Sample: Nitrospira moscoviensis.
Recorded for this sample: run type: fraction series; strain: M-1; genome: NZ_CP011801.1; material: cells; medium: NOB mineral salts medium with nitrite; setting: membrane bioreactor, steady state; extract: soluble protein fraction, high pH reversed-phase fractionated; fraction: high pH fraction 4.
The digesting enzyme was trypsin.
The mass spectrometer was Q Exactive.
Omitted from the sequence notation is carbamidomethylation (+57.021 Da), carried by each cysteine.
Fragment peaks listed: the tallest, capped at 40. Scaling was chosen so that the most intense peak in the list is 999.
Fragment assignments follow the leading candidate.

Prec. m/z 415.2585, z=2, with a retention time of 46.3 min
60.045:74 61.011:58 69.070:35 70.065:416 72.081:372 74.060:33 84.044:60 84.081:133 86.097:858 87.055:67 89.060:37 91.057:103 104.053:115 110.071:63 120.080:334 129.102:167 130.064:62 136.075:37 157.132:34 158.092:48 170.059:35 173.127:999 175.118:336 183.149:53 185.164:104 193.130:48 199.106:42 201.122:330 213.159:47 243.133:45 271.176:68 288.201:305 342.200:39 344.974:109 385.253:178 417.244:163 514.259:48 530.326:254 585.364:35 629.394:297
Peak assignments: 175.118 = y1; 288.201 = y2; 417.244 = y3; 530.326 = y4; 629.394 = y5; 201.122 = b2; 158.092 = y1-NH3; 271.176 = y2-NH3; 60.045 = a1; 173.127 = a2; 185.164 = int(LV-CO); 213.159 = int(LV); 243.133 = int(LE); 342.200 = int(VLE); 72.081 = imm V; 84.044 = imm E-H2O; 86.097 = imm L/I
Best candidate: SLVLEIR (high, 99%)
Mods: none
Elemental formula: C37H68N10O11
Share of listed intensity explained: 66%
Cleavages seen: 5 of 6
Organism: Nitrospira moscoviensis
Precursor neutral mass: 828.502 Da
Order not shown by the fragments: S1-L2